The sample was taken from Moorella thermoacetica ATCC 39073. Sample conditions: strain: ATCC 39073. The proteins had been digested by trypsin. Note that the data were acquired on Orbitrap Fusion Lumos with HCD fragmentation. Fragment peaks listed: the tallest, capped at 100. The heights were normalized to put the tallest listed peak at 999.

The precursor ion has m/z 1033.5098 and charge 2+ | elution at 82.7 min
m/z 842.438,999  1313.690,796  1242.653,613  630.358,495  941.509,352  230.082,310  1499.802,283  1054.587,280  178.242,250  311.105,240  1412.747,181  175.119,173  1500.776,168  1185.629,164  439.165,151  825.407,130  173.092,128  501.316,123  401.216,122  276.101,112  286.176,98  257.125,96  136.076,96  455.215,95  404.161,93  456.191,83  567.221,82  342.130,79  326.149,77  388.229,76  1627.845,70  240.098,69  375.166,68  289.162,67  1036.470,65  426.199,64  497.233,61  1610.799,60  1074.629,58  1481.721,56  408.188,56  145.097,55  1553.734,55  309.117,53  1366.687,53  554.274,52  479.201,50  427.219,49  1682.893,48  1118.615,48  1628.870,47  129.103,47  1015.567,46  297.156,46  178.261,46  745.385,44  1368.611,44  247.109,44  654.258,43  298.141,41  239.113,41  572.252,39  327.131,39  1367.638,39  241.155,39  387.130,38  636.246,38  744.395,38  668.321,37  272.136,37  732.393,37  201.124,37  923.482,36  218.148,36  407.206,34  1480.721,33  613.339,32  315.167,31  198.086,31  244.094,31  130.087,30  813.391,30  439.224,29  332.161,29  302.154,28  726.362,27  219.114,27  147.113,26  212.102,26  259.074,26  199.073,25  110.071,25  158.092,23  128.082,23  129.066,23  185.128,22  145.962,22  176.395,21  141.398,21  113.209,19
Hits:
1) YM(ox)QQSVAGMIVPDEIVNR (99%)
Mods: oxidation on M2 | Formula: C88H144N24O29S2 | Calculated mass: 2064.9972 Da | Error: +3.8 ppm | Intensity explained: 65% | Cleavages seen: 16 of 17 | Stretches of unproven order: Y1-M2
Fragment ions: 129.066 -> int. AG | 136.076 -> imm. Y | 158.092 -> y1-NH3 | 175.119 -> y1 | 247.109 -> b2-CH4SO | 257.125 -> int. QQ | 272.136 -> y2-NH3 | 276.101 -> int. M(ox)Q | 289.162 -> y2 | 297.156 -> int. QSV-H2O | 302.154 -> int. GMI | 311.105 -> b2 | 315.167 -> int. QSV | 342.130 -> int. PDE | 375.166 -> b3-CH4SO | 388.229 -> y3 | 404.161 -> int. M(ox)QQ | 439.165 -> b3 | 455.215 -> int. PDEI | 501.316 -> y4 | 567.221 -> b4 | 613.339 -> y5-NH3 | 630.358 -> y5 | 636.246 -> b5-H2O | 654.258 -> b5 | 668.321 -> int. PDEIVN | 745.385 -> y6 | 825.407 -> y7-NH3 | 842.438 -> y7 | 941.509 -> y8 | 1054.587 -> y9 | 1185.629 -> y10 | 1242.653 -> y11 | 1313.690 -> y12 | 1412.747 -> y13 | 1499.802 -> y14 | 1627.845 -> y15